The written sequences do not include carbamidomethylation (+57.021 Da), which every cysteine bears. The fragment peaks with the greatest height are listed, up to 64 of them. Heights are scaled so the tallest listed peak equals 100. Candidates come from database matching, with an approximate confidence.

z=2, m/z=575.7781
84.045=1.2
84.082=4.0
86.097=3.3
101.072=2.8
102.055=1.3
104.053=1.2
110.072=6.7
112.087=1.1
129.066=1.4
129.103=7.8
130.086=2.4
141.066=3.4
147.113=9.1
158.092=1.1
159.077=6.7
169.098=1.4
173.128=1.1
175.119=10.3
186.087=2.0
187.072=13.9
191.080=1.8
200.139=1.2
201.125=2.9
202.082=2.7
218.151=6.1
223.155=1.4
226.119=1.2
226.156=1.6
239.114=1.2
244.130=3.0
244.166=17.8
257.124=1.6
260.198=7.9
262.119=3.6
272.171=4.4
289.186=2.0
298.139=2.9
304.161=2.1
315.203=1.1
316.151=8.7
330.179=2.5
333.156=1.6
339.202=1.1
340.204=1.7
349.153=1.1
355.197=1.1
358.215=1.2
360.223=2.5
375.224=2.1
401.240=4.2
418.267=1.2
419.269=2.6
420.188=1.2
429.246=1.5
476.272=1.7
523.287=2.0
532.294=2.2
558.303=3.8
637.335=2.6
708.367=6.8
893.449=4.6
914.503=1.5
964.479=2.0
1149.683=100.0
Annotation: 84.045 [imm(E-H2O)] | 84.082 [imm(K-NH3)] | 101.072 [imm(Q)] | 102.055 [imm(E)] | 129.103 [y1-H2O] | 130.086 [y1-NH3] | 147.113 [y1] | 159.077 [a2] | 187.072 [b2] | 200.139 [y2-H2O] | 201.125 [y2-NH3] | 218.151 [y2] | 257.124 [internal AGQ] | 289.186 [y3] | 349.153 [internal ANY] | 360.223 [y4] | 420.188 [internal ANYA] | 523.287 [y5] | 637.335 [y6] | 708.367 [y7] | 893.449 [y9] | 964.479 [y10]
Shortlist:
1. GEAGQANYAAAK (99%)
Modifications: none
Explained intensity: 28%
Cleavages seen: 9 of 11
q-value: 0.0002
From protein: 3-oxoacyl-[acyl-carrier-protein] reductase FabG1 (fabG6, A0ABY3YVC2)
Protein positions: 133-144
Organism: Streptomyces rimosus

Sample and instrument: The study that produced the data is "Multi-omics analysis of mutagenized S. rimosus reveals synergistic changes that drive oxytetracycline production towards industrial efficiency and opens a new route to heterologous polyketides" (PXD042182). Sampled organism(s): Streptomyces rimosus subsp. rimosus. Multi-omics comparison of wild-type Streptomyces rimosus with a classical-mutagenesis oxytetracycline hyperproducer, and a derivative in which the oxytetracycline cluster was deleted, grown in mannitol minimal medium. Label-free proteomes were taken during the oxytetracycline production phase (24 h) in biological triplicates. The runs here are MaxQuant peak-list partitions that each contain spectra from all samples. Sample details: material: cells. Cleaved with trypsin. The mass spectrometer was Q Exactive HF. These are deconvoluted peaks, so an ion of higher charge, the precursor included, can appear at its 1+ m/z.